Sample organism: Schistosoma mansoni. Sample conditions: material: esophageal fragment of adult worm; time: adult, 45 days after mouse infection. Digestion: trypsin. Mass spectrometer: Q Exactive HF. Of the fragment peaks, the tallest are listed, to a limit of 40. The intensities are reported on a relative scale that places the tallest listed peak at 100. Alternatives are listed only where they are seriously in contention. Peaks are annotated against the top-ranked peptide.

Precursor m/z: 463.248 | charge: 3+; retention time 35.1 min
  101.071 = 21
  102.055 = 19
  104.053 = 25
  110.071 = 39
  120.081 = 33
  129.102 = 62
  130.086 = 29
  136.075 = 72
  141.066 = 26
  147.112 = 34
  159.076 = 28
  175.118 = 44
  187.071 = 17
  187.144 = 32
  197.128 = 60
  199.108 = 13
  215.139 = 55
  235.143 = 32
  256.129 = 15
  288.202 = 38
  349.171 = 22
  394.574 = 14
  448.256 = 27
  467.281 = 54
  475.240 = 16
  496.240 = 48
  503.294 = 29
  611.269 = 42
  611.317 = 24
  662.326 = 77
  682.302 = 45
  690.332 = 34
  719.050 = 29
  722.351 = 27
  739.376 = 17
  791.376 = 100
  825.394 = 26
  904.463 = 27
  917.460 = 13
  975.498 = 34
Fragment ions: 175.118 [y1] | 475.240 [y3] | 690.332 [y5] | 791.376 [y6] | 904.463 [y7] | 975.498 [y8] | 101.071 [Q immonium] | 110.071 [H immonium] | 136.075 [Y immonium]
Peptide: LPTTALTSQHYR
How sure: 0.98
Mods: none | Matched intensity: 28% | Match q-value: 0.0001 | Precursor neutral mass: 1386.722 Da